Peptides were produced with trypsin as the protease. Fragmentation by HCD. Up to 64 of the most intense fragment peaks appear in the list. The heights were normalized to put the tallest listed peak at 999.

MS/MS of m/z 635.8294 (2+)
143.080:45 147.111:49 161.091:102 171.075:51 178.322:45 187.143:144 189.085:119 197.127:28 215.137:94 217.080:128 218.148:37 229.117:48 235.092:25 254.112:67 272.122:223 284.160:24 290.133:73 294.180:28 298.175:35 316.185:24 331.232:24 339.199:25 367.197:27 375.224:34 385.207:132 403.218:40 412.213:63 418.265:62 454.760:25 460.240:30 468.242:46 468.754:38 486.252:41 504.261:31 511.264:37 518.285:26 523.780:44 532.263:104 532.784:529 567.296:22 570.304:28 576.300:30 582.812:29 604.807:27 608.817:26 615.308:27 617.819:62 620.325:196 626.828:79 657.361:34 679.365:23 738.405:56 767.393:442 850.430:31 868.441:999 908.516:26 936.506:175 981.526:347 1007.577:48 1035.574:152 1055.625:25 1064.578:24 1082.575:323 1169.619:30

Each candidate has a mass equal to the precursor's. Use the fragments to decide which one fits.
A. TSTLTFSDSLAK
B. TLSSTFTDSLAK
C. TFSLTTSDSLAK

The peptide is TSTLTFSDSLAK (A).

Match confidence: 99%
Identified fragments: 147.11 is y1, 218.15 is y2, 331.23 is y3, 418.27 is y4, 620.33 is y6, 767.39 is y7, 868.44 is y8, 981.53 is y9, 1082.58 is y10, 1169.62 is y11, 189.09 is b2, 290.13 is b3, 403.22 is b4, 504.26 is b5, 850.43 is y8-H2O, 1064.58 is y10-H2O, 532.78 is y10-H2O++, 576.30 is y11-H2O++, 171.08 is b2-H2O, 272.12 is b3-H2O, 385.21 is b4-H2O, 486.25 is b5-H2O, 161.09 is a2, 375.22 is a4, 626.83 is precursor-H2O++, 187.14 is internal TL-CO, 197.13 is internal TL-H2O, 215.14 is internal TL, 298.18 is internal TLT-H2O, 316.19 is internal TLT